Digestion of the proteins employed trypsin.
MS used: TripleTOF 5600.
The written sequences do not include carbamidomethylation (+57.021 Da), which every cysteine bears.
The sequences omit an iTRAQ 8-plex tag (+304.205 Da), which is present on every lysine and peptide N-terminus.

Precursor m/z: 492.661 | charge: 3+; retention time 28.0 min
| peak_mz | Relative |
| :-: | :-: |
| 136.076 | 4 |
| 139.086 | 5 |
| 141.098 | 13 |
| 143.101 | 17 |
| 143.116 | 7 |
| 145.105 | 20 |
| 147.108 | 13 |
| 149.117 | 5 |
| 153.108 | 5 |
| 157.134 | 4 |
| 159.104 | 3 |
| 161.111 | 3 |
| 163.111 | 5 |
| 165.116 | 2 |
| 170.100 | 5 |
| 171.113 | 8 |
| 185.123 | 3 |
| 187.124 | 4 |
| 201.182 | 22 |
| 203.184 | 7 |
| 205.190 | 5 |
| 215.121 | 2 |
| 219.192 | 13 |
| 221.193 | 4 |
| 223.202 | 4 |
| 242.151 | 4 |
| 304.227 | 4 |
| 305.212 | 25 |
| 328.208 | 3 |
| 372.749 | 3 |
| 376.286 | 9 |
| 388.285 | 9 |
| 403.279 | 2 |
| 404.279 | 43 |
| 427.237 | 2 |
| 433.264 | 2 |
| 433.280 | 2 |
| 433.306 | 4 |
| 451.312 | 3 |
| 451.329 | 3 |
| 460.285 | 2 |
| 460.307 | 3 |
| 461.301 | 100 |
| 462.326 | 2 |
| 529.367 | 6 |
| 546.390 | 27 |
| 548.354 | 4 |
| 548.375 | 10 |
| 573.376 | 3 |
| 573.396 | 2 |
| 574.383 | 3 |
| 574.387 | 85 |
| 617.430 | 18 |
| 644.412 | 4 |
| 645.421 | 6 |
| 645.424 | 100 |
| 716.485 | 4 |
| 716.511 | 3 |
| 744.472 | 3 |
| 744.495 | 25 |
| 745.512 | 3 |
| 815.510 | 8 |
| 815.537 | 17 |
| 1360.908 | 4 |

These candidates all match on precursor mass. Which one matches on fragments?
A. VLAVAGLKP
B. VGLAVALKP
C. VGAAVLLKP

B, which is VGLAVALKP. Matched ions (b and y): 4 for A, 8 for B and 5 for C.

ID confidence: 99%
Ion assignments:
internal-GL-28 143.116
internal-GL 171.113
internal-GLA 242.151
whole tag 305.212
a1 376.286
b1 404.279
a2 433.306
b2 461.301
a3 546.390
y2 548.375
b3 574.387
a4 617.430
b4 645.424
b5 744.495
b6 815.537
b8 1360.908